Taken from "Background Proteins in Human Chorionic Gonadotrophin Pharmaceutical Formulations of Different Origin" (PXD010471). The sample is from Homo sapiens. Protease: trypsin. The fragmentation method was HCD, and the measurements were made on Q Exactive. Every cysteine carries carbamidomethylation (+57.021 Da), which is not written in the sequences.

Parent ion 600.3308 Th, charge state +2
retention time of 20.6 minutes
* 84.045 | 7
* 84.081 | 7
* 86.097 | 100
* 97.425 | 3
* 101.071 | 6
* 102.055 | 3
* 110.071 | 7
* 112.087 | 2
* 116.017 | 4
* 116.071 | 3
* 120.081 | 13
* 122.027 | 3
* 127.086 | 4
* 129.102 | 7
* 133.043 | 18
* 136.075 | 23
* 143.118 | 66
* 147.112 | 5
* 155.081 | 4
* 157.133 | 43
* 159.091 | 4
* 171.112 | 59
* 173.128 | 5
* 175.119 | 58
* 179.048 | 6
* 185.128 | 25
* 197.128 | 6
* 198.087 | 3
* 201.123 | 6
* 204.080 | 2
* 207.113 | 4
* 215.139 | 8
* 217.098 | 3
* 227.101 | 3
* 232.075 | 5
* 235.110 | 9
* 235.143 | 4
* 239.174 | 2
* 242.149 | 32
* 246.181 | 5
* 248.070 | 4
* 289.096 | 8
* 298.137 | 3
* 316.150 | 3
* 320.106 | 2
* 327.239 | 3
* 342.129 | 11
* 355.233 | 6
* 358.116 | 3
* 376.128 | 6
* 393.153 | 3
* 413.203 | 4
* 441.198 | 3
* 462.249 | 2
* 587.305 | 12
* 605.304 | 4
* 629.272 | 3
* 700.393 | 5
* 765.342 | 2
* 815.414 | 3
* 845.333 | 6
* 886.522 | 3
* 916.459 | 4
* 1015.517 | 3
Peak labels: y1 +K at 147.112, y2 +V at 246.181, y5 +PED at 587.305, y6 +L at 700.393, y7 +D at 815.414, y8 +T at 916.459, y9 +V at 1015.517, b2 +AI at 185.128, y1-H2O at 129.102, a2 at 157.133, int. VTD-H2O at 298.137, int. VTD at 316.150, int. PED at 342.129, int. PEDV at 441.198, Imm-E-H2O at 84.045, Imm-K-NH3 at 84.081, Imm-L/I at 86.097, Imm-E at 102.055
Peptide: AIVTDLPEDVK (good, 90%)
Mods: none | Elemental formula: C53H90N12O19 | Backbone bonds with an ion: 7 of 10 | Protein match: Secreted frizzled-related protein 4 (SFRP4, Q6FHJ7) | Location: 141-151 | Termini: one end was not made by the enzyme